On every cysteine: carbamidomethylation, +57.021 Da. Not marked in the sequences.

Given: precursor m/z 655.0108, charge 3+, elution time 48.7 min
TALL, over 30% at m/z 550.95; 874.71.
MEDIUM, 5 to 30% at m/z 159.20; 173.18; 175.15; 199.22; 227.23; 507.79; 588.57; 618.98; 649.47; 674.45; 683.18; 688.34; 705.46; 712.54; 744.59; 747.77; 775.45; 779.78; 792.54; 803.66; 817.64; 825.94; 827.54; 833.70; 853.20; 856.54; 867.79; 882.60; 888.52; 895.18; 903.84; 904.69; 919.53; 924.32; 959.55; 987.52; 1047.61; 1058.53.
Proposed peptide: VVDEREQMAISGGFIRR [almost certain]
Modified residues: none; Share of listed intensity explained: 42%; Backbone bonds with an ion: 10 of 16; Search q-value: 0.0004; Measured neutral mass: 1962.011 Da
Assignments:
175.15 → y1
705.46 → y6
792.54 → y7
683.18 → y12^2+
507.79 → y13^3+
550.95 → y14^3+
199.22 → b2
856.54 → b7
987.52 → b8
1058.53 → b9
895.18 → b16^2+
775.45 → y7-17

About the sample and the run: The sample was sourced from Pogona vitticeps. The peptides come from proteins digested with trypsin. The data come from Orbitrap Fusion Lumos. Fragments were measured at unit resolution, so match them within 0.5 m/z.